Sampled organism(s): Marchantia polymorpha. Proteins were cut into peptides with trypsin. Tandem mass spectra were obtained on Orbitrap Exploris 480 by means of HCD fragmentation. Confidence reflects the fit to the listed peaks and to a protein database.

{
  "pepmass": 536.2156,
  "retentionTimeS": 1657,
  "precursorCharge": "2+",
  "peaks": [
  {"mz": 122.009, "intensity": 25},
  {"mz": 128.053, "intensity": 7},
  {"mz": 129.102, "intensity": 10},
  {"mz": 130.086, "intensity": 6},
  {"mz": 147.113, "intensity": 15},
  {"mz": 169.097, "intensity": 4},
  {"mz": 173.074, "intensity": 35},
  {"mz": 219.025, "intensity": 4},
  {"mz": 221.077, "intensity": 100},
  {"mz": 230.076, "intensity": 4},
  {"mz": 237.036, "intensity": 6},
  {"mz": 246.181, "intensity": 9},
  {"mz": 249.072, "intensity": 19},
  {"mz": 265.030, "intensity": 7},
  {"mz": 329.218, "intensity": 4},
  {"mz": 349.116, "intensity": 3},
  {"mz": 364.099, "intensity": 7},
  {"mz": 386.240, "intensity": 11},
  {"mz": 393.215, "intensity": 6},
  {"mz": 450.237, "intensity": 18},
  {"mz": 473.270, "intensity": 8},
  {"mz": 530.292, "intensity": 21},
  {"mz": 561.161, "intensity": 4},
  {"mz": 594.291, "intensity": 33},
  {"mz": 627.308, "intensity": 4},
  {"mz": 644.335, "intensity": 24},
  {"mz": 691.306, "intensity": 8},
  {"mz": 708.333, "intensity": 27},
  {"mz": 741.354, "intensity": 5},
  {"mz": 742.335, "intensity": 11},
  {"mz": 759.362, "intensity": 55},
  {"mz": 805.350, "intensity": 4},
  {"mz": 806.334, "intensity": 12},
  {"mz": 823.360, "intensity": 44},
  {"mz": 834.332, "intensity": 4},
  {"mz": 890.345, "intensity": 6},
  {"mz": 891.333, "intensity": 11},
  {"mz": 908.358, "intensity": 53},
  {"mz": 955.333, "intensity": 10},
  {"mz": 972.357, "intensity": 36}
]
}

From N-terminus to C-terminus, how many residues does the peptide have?
Residue count: 10.

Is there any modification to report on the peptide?
Yes, list methylthio (MMTS) blocking on C2 and oxidation on M8.

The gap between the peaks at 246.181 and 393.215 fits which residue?
gap=147.034; residue=methionine (M) with oxidation; residue mass=147.035

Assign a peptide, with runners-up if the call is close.
VC(+45.99)DNGSGM(+15.99)VK (0.99)

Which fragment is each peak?
221.077: a2, 759.362: y8-CH4SO, 908.358: y9-CH4SO, 823.360: y8, 972.357: y9, 594.291: y6, 708.333: y7, 644.335: y7-CH4SO, 530.292: y6-CH4SO, 249.072: b2, 450.237: y4, 147.113: y1, 806.334: y8-NH3, 386.240: y4-CH4SO, 129.102: y1-H2O, 955.333: y9-NH3, 246.181: y2, 473.270: y5-CH4SO, 691.306: y7-NH3, 364.099: b3, 265.030: internal C(+45.99)D, 130.086: y1-NH3, 237.036: internal C(+45.99)D-CO, 393.215: y3, 230.076: internal DN, 805.350: y8-H2O, 329.218: y3-CH4SO, 349.116: internal GSGM(+15.99)